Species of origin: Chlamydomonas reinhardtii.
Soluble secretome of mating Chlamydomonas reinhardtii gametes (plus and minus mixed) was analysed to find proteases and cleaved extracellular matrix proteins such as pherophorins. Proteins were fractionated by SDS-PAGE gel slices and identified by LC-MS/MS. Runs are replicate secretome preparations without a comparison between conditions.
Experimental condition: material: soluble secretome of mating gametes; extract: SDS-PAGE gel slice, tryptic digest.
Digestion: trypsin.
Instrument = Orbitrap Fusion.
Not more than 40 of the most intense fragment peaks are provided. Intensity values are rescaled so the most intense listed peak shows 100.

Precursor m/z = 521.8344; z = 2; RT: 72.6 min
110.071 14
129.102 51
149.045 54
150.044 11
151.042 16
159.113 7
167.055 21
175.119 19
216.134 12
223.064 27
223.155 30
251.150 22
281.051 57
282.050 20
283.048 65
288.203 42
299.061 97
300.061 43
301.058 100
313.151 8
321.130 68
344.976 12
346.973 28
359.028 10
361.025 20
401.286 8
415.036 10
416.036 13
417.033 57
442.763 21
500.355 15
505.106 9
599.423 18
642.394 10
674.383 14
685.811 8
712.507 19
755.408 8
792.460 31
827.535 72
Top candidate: SKDLVVLLR (confident)
Molecular formula: C47H87N13O13 | Cleavages seen: 7 of 8 | Organism: Chlamydomonas reinhardtii | Measured neutral mass: 1041.654 Da | Order not fixed by the main ion series: S1-K2
Annotation: y(7) (827.54), y(2) (288.20), y(1) (175.12), y(6) (712.51), y(5) (599.42), y(4) (500.36), b(2) (216.13), y(3) (401.29), b(3)-18 (313.15)